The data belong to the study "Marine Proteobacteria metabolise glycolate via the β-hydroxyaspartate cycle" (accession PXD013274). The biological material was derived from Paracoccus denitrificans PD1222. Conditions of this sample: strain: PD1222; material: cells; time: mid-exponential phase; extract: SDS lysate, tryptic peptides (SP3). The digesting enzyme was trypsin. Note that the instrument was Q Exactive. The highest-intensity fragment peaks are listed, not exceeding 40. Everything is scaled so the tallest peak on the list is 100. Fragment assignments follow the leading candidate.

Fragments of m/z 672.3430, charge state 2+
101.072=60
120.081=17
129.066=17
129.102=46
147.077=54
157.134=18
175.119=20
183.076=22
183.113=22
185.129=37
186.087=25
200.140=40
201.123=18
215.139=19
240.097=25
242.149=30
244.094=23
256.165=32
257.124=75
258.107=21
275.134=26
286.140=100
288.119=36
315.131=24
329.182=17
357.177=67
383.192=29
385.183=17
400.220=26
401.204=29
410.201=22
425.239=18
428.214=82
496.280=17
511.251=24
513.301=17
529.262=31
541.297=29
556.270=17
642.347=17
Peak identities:
101.072: imm. Q
129.066: y2-H2O
147.077: y2
256.165: int. LAA
257.124: y3-H2O
258.107: y3-NH3
275.134: y3
286.140: b3
288.119: int. TAD
329.182: a4
357.177: b4
385.183: y4-H2O
400.220: a5
401.204: int. LTAD
410.201: b5-H2O
428.214: b5
513.301: a6
541.297: b6
642.347: b7
Putative peptide: GDLAALTADLQQAG [99%]
Modifications: none | Theoretical neutral mass: 1342.6729 Da | Error: -1.0 ppm | Matched intensity: 59% | Cleavages seen: 7 of 13 | Protein's organism: Paracoccus denitrificans | Order not shown by the fragments: G1-L3, A8-Q11, A13-G14